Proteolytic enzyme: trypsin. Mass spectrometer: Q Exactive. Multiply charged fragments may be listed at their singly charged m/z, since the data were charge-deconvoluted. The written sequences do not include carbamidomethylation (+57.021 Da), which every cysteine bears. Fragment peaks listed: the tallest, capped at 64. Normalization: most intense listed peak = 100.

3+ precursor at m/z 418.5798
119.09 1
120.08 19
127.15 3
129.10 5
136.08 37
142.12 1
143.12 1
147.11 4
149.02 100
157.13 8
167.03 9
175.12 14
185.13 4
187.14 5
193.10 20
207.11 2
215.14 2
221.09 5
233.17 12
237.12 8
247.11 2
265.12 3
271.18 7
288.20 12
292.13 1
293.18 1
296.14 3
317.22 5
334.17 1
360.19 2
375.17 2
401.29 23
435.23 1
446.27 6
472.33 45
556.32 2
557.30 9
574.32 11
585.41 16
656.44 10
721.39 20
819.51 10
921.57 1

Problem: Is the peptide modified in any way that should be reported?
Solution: No, none to report.

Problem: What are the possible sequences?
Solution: GYITYALALLR 99%

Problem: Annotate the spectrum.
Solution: 472.33 [y4], 136.08 [imm(Y)], 401.29 [y3], 193.10 [a2], 585.41 [y5], 175.12 [y1], 288.20 [y2], 819.51 [y7], 656.44 [y6], 237.12 [internal TY-CO], 157.13 [internal AL-CO], 271.18 [y2-NH3], 187.14 [internal IT-CO], 221.09 [b2], 185.13 [internal AL], 265.12 [internal TY], 215.14 [internal IT], 247.11 [internal TY-H2O], 435.23 [b4], 334.17 [b3]

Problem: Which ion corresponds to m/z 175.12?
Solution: The ion y1 accounts for m/z 175.12: the last residue (R), charge 1+.

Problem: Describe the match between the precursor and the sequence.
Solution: The expected m/z is 418.5799, making the error -0.3 ppm.